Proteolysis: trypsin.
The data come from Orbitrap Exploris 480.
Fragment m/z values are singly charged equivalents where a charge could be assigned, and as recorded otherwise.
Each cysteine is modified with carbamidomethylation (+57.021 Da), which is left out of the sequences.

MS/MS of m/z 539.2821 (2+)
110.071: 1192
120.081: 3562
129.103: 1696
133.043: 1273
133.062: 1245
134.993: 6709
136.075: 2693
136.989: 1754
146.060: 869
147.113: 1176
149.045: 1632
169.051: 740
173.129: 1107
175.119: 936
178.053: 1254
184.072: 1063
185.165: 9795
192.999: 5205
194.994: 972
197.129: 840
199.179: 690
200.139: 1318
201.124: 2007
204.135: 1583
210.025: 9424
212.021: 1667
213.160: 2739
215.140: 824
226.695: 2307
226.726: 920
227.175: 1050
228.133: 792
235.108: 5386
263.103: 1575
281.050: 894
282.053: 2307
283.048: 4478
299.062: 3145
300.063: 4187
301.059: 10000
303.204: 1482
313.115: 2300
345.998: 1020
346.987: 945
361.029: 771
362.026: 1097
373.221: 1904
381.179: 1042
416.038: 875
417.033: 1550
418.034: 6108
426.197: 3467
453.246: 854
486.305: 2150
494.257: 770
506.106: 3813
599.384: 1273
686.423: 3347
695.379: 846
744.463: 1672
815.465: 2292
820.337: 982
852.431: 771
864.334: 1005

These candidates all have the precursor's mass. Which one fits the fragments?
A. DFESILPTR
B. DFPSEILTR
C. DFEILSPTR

The answer is A. Ion matches (b and y): 7 for A, 3 for B and 5 for C.

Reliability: secure
Fragment annotation: 175.12 y1; 373.22 y3; 486.31 y4; 599.38 y5; 686.42 y6; 815.47 y7; 263.10 b2; 235.11 a2; 120.08 imm. F